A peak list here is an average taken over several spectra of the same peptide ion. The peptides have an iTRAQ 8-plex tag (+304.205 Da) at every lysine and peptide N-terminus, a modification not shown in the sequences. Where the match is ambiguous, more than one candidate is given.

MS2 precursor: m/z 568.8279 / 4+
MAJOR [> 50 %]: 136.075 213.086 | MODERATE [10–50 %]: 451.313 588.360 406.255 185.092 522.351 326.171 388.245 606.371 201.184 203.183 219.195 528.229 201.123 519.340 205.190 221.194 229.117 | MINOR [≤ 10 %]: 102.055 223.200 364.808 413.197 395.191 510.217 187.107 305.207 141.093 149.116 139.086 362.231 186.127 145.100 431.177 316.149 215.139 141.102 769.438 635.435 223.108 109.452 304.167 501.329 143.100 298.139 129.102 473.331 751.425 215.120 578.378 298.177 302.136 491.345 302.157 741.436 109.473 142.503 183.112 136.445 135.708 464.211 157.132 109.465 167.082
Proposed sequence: TLSYLPDLSDVELAK [confident]
Modified residues: only the fixed ones; Elemental formula: C89[13C]14H170N22[15N]2O32; Intensity explained: 49%; Cleavages seen: 7 of 14; Residues the ladder does not order: L5-E12
Annotation:
136.075 → Y immonium
451.313 → y(1)
588.360 → b(3)-H2O
406.255 → b(1)
522.351 → y(2)
326.171 → internal LPD
606.371 → b(3)
528.229 → internal PDLSD
519.340 → b(2)
102.055 → E immonium
413.197 → internal PDLS
305.207 → intact tag
431.177 → internal DLSD
316.149 → internal DLS
769.438 → b(4)
635.435 → y(3)
501.329 → b(2)-H2O
298.139 → internal DLS-H2O
751.425 → b(4)-H2O
578.378 → a(3)
302.136 → internal SDV
491.345 → a(2)
741.436 → a(4)

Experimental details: Source species: Arabidopsis thaliana. Fragmented using HCD.